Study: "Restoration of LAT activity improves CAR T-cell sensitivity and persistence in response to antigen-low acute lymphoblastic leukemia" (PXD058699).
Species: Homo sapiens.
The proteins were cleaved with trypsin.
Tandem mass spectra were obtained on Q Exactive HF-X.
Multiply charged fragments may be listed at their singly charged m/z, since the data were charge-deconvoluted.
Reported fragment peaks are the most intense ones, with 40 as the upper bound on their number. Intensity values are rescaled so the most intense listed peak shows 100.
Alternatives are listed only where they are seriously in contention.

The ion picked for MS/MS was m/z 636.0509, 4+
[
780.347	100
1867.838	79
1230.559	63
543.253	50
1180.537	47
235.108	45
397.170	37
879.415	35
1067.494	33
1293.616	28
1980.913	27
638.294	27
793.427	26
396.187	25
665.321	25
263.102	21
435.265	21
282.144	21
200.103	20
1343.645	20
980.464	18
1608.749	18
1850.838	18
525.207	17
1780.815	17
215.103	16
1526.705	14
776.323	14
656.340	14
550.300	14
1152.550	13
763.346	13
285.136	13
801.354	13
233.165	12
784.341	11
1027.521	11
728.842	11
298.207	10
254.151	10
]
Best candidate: QAVDFLSNEGHIYSTVDDDHFK(+4.03) (near certain, 99%)
Mods: a SILAC label on K22; Molecular formula: C112H157[2H]4N29O39; Monoisotopic mass: 2540.1758 Da; Precursor error: -0.5 ppm; Intensity explained: 79%; Species: Homo sapiens
Identified fragments: 298.207 (y2 +FK(+4.03)); 435.265 (y3 +H); 550.300 (y4 +D); 665.321 (y5 +D); 780.347 (y6 +D); 879.415 (y7 +V); 980.464 (y8 +T); 1067.494 (y9 +S); 1230.559 (y10 +Y); 1343.645 (y11 +I); 1780.815 (y15); 1867.838 (y16 +S); 1980.913 (y17 +L); 200.103 (b2 +QA); 282.144 (b3-NH3); 396.187 (b4-H2O); 397.170 (b4-NH3); 543.253 (b5-H2O); 656.340 (b6-H2O); 1180.537 (b11-H2O); 1293.616 (b12-H2O); 728.842 (b13-H2O(2+)); 215.103 (int VD); 235.108 (int DF-CO); 263.102 (int DF); 285.136 (int HF)